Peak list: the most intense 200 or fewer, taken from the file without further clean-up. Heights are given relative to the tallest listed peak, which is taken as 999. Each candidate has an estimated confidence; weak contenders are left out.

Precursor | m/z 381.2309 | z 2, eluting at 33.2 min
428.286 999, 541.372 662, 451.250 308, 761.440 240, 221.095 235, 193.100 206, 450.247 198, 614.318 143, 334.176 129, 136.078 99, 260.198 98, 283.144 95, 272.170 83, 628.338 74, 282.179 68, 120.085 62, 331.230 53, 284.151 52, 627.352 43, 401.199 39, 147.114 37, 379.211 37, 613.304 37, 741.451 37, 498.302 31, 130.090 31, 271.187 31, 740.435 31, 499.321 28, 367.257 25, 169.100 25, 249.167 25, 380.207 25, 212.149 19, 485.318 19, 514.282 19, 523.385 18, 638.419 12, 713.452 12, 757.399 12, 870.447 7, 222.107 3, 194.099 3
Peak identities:
147.114	y1 +K
260.198	y2 +L
331.230	y3 +A
428.286	y4 +P
541.372	y5 +I
271.187	y5++
221.095	b2 +GY
334.176	b3 +I
193.100	a2
282.179	internal IPA
136.078	imm Y
Candidates, best first:
1. GYIPALK: 0.99
Modified residues: none
Chemical formula: C37H60N8O9
Calculated monoisotopic mass: 760.4483 Da
Explained intensity: 59%
Cleavages seen: 5 of 6
Order not shown by the fragments: G1-Y2

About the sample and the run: Enzyme used for proteolysis: trypsin.